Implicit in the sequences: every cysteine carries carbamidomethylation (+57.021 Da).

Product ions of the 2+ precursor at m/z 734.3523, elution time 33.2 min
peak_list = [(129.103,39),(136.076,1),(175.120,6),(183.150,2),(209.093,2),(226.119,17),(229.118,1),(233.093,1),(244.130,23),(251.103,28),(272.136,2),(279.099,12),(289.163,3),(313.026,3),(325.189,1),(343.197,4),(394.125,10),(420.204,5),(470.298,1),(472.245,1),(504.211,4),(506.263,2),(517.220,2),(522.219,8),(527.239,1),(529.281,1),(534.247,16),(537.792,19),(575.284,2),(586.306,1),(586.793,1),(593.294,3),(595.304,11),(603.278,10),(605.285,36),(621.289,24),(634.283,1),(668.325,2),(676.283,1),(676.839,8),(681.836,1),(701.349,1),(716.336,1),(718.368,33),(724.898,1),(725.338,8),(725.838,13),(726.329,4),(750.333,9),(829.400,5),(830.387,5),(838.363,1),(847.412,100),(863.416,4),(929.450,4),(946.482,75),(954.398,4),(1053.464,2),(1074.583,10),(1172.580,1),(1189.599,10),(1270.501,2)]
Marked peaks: y1 (175.120), y2 (289.163), y3 (420.204), y4 (534.247), y5 (605.285), y6 (718.368), y7 (847.412), y8 (946.482), y9 (1074.583), y9^2 (537.792), y10 (1189.599), y10^2 (595.304), y11^2 (676.839), b2 (279.099), b3 (394.125), b4 (522.219), b5 (621.289), b6 (750.333), b7 (863.416), y2-NH3 (272.136), y4-NH3 (517.220), y6-NH3 (701.349), y7-H2O (829.400), y7-NH3 (830.387), y8-NH3 (929.450), y9-NH3^2 (529.281), y10-NH3 (1172.580), y10-H2O^2 (586.306), y10-NH3^2 (586.793), y11-NH3^2 (668.325), b4-H2O (504.211), b5-H2O (603.278), a2 (251.103), a5 (593.294), prec-H2O^2 (725.338), prec-NH3^2 (725.838), internal VE (229.118), internal DK (244.130), internal DKV (343.197), internal KVEL (470.298), internal DKVE (472.245), internal YDKV (506.263), immonium Y (136.076)
Best hit: DYDKVELANMNR
Confidence: confident
Modified residues: none
Error: +5.2 ppm
Intensity explained: 86%
Backbone bonds with an ion: 11 of 11
Organism: Homo sapiens

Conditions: Biological source: Homo sapiens. How were the ions fragmented? By HCD.